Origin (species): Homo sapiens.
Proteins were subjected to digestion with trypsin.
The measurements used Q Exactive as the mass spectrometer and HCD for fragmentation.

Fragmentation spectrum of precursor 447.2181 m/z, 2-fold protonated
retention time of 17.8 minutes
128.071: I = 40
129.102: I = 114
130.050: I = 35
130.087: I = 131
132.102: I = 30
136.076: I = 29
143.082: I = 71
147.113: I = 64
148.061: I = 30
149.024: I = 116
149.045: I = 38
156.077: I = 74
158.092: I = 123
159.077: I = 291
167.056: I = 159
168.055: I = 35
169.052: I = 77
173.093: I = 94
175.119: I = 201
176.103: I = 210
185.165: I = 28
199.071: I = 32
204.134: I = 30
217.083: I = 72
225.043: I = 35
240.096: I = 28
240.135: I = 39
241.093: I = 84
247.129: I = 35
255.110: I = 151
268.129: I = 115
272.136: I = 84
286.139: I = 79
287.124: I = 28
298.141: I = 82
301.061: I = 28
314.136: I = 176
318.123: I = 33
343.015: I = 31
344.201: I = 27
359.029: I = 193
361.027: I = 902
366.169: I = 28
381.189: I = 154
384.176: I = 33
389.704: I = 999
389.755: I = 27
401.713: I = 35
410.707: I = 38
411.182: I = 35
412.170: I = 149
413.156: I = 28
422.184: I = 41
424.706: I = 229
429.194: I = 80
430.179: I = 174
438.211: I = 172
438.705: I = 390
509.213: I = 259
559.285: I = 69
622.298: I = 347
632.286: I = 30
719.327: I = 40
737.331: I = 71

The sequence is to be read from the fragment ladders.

The precursor appears at m/z 447.2181 with charge 2+; its neutral mass is 892.422 Da.

y fragments, read from the C-terminus, starting with one water and one proton (19.018):
y1 175.119: +156.101 = R
y3 422.184: +247.065 = a gap that may be C(+57.02) + S (this step gives no order)
y4 509.213: +87.029 = S
y5 622.298: +113.085 = L/I
Beyond the last y ion, up to the whole peptide (MH+): 271.13 = a gap that may be D + R (this step gives no order)

b fragments, read from the N-terminus, starting with one proton (1.007):
b2 272.136: +271.129 = a gap that may be D + R (this step gives no order)
b(n) 559.285: +287.149 = a gap that may be M + R (this step gives no order)
MH+ minus water minus the last b ion: 316.13 = a gap that may be C(+57.02) + R (this step gives no order)

b 559.285 plus y 422.184 differs from the neutral mass plus two protons by 87.03 = S
b 559.285 plus y 175.119 differs from the neutral mass plus two protons by 160.03 = C(+57.02)

The steps fix [271.129 Da]LSSC[+57.0215]R, where a mass stands for residues that they leave open. Any L could be I.

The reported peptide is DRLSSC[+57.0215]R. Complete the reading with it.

DR weighs 271.128, for the gap of 271.129.
The peptide's calculated mass is 892.418 Da.

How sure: firm, 99%
Identified fragments: [(175.119, "y_1"), (422.184, "y_3"), (509.213, "y_4"), (255.110, "y_4++"), (622.298, "y_5"), (389.704, "y_6++"), (272.136, "b_2"), (559.285, "b_5"), (158.092, "y_1-NH3"), (318.123, "y_2-NH3"), (381.189, "y_6-NH3++"), (438.211, "parent-H2O++"), (438.705, "parent-NH3++")]